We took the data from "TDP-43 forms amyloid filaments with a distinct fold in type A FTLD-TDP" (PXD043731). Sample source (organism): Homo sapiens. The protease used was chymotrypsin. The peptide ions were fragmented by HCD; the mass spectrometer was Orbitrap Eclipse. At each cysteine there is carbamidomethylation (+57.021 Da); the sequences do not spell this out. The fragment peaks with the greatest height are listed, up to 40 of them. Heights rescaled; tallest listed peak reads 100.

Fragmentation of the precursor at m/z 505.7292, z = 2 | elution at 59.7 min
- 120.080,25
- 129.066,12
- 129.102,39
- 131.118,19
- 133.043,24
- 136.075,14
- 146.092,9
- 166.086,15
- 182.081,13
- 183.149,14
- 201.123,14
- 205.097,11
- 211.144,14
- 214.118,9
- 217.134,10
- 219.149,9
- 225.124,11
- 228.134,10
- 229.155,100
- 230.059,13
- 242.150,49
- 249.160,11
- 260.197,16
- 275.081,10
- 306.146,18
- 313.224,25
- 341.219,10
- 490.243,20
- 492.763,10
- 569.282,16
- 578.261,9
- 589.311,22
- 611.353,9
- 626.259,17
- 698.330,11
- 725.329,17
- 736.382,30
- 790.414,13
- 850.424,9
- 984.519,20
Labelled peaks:
m/z 120.080: F immonium
m/z 133.043: a1
m/z 205.097: y1
m/z 275.081: b2
m/z 490.243: y3
m/z 589.311: y4
m/z 736.382: y5
m/z 850.424: y6
Hits:
1. CNFVERW: 99%
Modifications: only the fixed ones; Molecular formula: C45H63N13O12S; Theoretical neutral mass: 1009.4440 Da; Precursor error: -0.1 ppm; Share of listed intensity explained: 21%; Backbone bonds with an ion: 5 of 6; From protein: Metalloproteinase inhibitor 3 (TIMP3, P35625); Protein's organism: Homo sapiens